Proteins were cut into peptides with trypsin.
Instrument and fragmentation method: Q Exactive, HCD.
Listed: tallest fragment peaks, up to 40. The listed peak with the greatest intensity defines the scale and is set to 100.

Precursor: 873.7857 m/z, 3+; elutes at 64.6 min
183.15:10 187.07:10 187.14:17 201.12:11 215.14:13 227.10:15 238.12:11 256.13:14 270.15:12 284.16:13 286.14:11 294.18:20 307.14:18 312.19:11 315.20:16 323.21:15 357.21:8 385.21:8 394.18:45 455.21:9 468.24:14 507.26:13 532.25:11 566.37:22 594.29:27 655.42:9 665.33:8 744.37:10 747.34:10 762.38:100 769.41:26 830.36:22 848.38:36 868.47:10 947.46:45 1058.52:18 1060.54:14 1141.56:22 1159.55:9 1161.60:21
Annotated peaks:
int LT-CO	187.14
int LS	201.12
int LT	215.14
int PAS-H2O	238.12
int PAS	256.13
int TPL-H2O	294.18
y2	307.14
int TPL	312.19
y3	394.18
y4	507.26
y5	594.29
y6	665.33
y7-H2O	744.37
b7	747.34
y7	762.38
b8	848.38
y9	947.46
b10	1058.52
y10	1060.54
b11-H2O	1141.56
y11	1161.60
Ranking:
1. GDVVM[+15.9949]TQTPLTLSVTIGQPASISC[+57.0215]K | high, 99%
Modified residues: oxidation on M5 and carbamidomethylation on C24
Elemental formula: C111H191N29O39S2
Calculated mass: 2618.3295 Da
Error: +2.2 ppm
Matched intensity: 66%
Bonds covered: 12 of 24
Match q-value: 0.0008
Cleavage: one end was not made by the enzyme
Residues whose order the peaks leave open: G1-Q7, P9-L10, T11-V14, G17-Q18, C24-K25